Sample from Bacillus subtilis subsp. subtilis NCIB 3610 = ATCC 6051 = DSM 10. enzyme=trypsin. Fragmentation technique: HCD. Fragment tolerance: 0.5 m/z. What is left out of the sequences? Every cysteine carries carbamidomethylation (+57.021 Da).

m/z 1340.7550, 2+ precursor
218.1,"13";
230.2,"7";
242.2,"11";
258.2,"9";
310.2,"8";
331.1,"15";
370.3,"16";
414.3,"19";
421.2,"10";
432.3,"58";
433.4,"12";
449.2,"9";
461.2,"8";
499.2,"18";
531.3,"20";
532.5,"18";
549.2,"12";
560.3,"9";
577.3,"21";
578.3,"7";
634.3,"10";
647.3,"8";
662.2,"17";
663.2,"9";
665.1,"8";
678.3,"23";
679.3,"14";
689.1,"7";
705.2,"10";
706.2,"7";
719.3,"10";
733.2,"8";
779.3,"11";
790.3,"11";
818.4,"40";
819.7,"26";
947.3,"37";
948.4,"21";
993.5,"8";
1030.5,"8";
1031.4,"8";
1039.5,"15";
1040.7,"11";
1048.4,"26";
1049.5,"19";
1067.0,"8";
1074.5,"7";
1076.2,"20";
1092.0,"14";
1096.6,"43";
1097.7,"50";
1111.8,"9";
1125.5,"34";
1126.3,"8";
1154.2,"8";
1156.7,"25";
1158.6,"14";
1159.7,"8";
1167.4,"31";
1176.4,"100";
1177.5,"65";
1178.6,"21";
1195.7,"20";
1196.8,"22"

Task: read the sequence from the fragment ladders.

Precursor: m/z 1340.7550; charge: 2+; neutral mass: 2679.495 Da.

y ladder as read from the C-terminus, with water plus a proton (19.018) as the base:
y2 218.1: +199.1 = possibly A + K/Q
y3 331.1: +113.0 = L/I
y4 432.3: +101.2 = T
y5 531.3: +99.0 = V
y6 678.3: +147.0 = F
y7 779.3: +101.0 = T
y9 1039.5: +260.2 = possibly E + M, or F + L/I, or L/I + M(+15.99), or P + Y
y10 1096.6: +57.1 = G
y11 1195.7: +99.1 = V
From the end of the y ladder to the whole peptide (MH+): 1484.8 = a gap, left open

We read the b series from the N-terminus, starting from a proton (1.007):
b2 242.2: +241.2 = possibly K/Q + L/I
b3 370.3: +128.1 = K/Q
b4 499.2: +128.9 = E
b5 662.2: +163.0 = Y
b6 719.3: +57.1 = G
b7 818.4: +99.1 = V
b8 947.3: +128.9 = E
b9 1048.4: +101.1 = T
b10 1176.4: +128.0 = K/Q

Given the precursor mass, the b ion at 1176.4 and the y ion at 1195.7 break bonds that are 309.4 apart: a gap, left open

Reading, N- to C-terminus: <gap 241.2>(K/Q)EYGVET(K/Q)<gap 309.4>VG<gap 260.2>TFVTL<gap 199.1> (unresolved stretches are given as masses). L is written for L/I.

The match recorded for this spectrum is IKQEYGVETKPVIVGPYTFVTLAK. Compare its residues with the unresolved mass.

IK weighs 241.179, for the gap of 241.2.
PVI weighs 309.205, for the gap of 309.4.
PY weighs 260.116, for the gap of 260.2.
AK weighs 199.132, for the gap of 199.1.
The whole peptide comes to 2679.489 Da, against 2679.495 measured.

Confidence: near certain, 99%
Peak labels: y2 = 218.1, b2 = 242.2, y3 = 331.1, b3 = 370.3, y4-H2O = 414.3, y4 = 432.3, y4 isotope = 433.4, b4 = 499.2, y5 = 531.3, a5 = 634.3, b5 = 662.2, b5 isotope = 663.2, y6 = 678.3, b6 = 719.3, y7 = 779.3, a7 = 790.3, b7 = 818.4, b8 = 947.3, b8 isotope = 948.4, b9-H2O = 1030.5, y9 = 1039.5, y9 isotope = 1040.7, b9 = 1048.4, b9 isotope = 1049.5, y10 = 1096.6, b20++ = 1125.5, b10-H2O = 1158.6, b10 = 1176.4, b10 isotope = 1177.5, y11 = 1195.7